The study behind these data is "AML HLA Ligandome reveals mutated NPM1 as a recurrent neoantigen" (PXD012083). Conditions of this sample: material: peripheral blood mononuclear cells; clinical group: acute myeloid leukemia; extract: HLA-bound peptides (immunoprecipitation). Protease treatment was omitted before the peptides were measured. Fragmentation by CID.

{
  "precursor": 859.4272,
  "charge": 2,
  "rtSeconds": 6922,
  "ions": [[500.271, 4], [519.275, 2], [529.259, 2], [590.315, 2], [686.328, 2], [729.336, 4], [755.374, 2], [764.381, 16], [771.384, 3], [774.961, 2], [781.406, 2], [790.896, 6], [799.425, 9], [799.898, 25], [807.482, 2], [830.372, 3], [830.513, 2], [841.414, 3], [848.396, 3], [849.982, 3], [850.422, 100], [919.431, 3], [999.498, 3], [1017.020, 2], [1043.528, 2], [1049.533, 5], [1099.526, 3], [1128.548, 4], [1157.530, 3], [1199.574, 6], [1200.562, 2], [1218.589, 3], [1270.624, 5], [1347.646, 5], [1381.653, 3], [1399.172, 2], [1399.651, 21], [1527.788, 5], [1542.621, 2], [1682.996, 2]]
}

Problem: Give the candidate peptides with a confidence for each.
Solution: SALVEGEIAEEAAEKAT - 99%

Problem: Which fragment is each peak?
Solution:
* 500.271 = b5
* 519.275 = y5
* 590.315 = y6
* 686.328 = b7
* 755.374 = b15-H2O 2+
* 764.381 = b15 2+
* 771.384 = y15-H2O 2+
* 781.406 = b8-H2O
* 790.896 = b16-H2O 2+
* 799.425 = b8
* 799.898 = b16 2+
* 848.396 = y8
* 850.422 = parent-H2O 2+
* 919.431 = y9
* 999.498 = b10
* 1128.548 = b11
* 1199.574 = b12
* 1200.562 = y12-H2O
* 1218.589 = y12
* 1270.624 = b13
* 1347.646 = y13
* 1381.653 = b14-H2O
* 1399.651 = b14

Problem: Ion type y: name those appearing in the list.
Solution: y5, y6, y8, y9, y12 and y13.

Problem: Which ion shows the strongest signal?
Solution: The identity of the m/z 850.422 peak is parent-H2O 2+: the whole peptide after loss of water.